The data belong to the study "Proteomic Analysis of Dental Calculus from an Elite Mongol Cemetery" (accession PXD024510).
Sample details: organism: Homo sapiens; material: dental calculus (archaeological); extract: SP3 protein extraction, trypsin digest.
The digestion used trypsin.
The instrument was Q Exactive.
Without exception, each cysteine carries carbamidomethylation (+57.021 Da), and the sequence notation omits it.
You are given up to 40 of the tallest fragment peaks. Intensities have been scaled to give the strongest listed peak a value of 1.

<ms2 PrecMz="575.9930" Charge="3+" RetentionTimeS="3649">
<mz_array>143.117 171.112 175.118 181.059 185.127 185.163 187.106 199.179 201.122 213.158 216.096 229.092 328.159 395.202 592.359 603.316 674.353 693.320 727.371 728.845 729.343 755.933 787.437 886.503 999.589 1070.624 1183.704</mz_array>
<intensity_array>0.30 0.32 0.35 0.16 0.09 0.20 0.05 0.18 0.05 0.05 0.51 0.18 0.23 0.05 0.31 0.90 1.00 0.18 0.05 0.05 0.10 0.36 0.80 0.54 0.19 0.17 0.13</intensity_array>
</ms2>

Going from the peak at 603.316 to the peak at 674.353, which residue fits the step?
Gap of 71.037 observed, consistent with residue mass 71.037 for alanine (A).

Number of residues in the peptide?
The peptide is 17 residues long.

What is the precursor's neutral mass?
In daltons, 1724.957, from (m/z − 1.00728) × 3.

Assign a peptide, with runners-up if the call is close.
SQNNVLAIVLAGGEGKR
Probability: 0.99

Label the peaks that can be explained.
175.118: y1+ | 185.127: int LA | 185.163: int VL-CO | 213.158: int VL | 216.096: b2+ | 229.092: int NN | 328.159: int NNV | 592.359: y12++ | 603.316: y6+ | 674.353: y7+ | 727.371: b7+ | 755.933: y15++ | 787.437: y8+ | 886.503: y9+ | 999.589: y10+ | 1070.624: y11+ | 1183.704: y12+

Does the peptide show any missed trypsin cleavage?
Missed sites: 1, after K16.

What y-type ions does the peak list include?
y1, y6, y7, y8, y9, y10, y11, y12 and y15.